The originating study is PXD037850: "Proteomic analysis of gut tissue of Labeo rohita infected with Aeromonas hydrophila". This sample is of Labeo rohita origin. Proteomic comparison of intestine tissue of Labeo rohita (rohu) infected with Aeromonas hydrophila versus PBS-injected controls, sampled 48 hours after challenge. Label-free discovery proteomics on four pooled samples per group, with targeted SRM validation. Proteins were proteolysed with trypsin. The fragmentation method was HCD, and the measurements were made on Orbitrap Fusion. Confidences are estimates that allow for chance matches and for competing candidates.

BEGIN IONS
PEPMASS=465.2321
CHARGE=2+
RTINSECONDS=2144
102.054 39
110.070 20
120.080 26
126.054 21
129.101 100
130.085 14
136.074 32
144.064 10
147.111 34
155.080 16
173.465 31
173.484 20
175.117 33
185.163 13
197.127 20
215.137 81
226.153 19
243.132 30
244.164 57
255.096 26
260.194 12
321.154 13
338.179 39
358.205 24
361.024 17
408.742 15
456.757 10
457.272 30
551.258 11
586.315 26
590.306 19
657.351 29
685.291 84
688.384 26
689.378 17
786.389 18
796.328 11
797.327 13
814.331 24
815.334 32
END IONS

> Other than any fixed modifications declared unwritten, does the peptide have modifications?
Yes. Present: acetylation on the N-terminus.

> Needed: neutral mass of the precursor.
Subtract 1.00728 from the m/z and multiply the result by 2: 928.450 Da.

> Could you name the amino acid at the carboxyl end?
Lysine, symbol K.

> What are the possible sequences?
(ac)-TEAEVNPK (0.99)

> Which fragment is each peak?
102.054 E immonium
129.101 y1-H2O
130.085 y1-NH3
144.064 b1
147.111 y1
226.153 y2-H2O
244.164 y2
255.096 b2-H2O
358.205 y3
457.272 y4
586.315 y5
657.351 y6
786.389 y7

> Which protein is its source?
NHP2-like protein 1 (H4Q32_016829, A0ABQ8M7L4), residues 36 to 43 (not unique: other genes encoding it, 1).

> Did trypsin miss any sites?
No, none.

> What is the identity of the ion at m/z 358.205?
m/z 358.205 represents y3, namely the last 3 residues (NPK), charge 1+.

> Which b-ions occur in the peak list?
b1.